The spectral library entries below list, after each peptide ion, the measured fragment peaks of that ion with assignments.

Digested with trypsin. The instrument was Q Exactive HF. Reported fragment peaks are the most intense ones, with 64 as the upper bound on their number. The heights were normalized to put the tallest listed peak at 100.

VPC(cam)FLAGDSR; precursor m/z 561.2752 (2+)
[
80.568 (Intensität 7),
84.081 (Intensität 10),
86.097 (Intensität 100) (imm L/I),
95.303 (Intensität 6),
101.071 (Intensität 9),
110.072 (Intensität 10),
120.081 (Intensität 36) (imm F),
129.102 (Intensität 14),
130.065 (Intensität 8),
133.043 (Intensität 7) (imm C(cam)),
136.076 (Intensität 32),
141.102 (Intensität 7),
147.113 (Intensität 11),
157.134 (Intensität 20),
158.918 (Intensität 6),
163.783 (Intensität 6),
169.134 (Intensität 12) (a2),
173.129 (Intensität 19),
175.119 (Intensität 24) (y1),
185.129 (Intensität 16),
187.144 (Intensität 12),
197.128 (Intensität 9) (b2),
201.125 (Intensität 8),
215.139 (Intensität 18),
216.299 (Intensität 31),
216.567 (Intensität 6),
223.109 (Intensität 13),
230.095 (Intensität 12),
243.134 (Intensität 16),
251.100 (Intensität 9),
255.150 (Intensität 9),
258.091 (Intensität 20),
261.123 (Intensität 6),
262.152 (Intensität 37) (y2),
272.176 (Intensität 28),
305.626 (Intensität 6),
323.140 (Intensität 6),
357.162 (Intensität 7) (b3),
371.195 (Intensität 6),
372.996 (Intensität 9),
400.991 (Intensität 8),
405.159 (Intensität 9) (int. PC(cam)F),
407.789 (Intensität 7),
410.704 (Intensität 10),
411.204 (Intensität 16),
431.720 (Intensität 10),
432.229 (Intensität 10),
434.197 (Intensität 10) (y4),
505.236 (Intensität 20) (y5),
510.262 (Intensität 10),
511.737 (Intensität 40) (y9²⁺),
574.331 (Intensität 8),
618.318 (Intensität 22) (y6),
687.412 (Intensität 19),
759.371 (Intensität 7),
765.387 (Intensität 30) (y7),
797.391 (Intensität 9),
797.881 (Intensität 9),
820.392 (Intensität 13),
821.394 (Intensität 36),
880.447 (Intensität 18),
925.407 (Intensität 20) (y8),
937.507 (Intensität 12)
]
Estimated probability: 99%